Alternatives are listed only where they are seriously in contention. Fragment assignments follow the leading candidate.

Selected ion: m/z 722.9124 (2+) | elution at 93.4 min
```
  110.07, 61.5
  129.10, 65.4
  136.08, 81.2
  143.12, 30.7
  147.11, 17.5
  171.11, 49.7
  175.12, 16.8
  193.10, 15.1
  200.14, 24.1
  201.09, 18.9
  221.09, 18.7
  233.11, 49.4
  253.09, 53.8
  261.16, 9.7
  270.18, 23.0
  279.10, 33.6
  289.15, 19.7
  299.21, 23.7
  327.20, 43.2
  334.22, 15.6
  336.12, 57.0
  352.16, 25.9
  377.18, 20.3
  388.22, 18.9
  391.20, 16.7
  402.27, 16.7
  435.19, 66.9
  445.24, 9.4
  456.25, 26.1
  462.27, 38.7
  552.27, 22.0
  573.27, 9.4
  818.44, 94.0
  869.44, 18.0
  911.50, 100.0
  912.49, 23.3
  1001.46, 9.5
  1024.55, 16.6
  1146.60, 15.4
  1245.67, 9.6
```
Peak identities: y1-H2O at 129.10 | y1 at 147.11 | b2 at 200.14 | b3 at 299.21 | y4 at 402.27 | b9-NH3++ at 456.25 | y8 at 818.44 | b9-NH3 at 911.50 | y11 at 1146.60 | y12 at 1245.67
Match: AKVNTIPGFDGVVK
ID confidence: 0.90
Chemical formula: C66H109N17O19
Calculated mass: 1443.8086 Da
Intensity explained: 31%
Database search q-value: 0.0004
Organism: Mus musculus
Precursor neutral mass: 1443.810 Da

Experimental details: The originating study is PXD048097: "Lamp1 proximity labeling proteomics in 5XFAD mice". The sample was sourced from Mus musculus. The proteins had been digested by trypsin. Note that the data were acquired on Q Exactive with HCD fragmentation.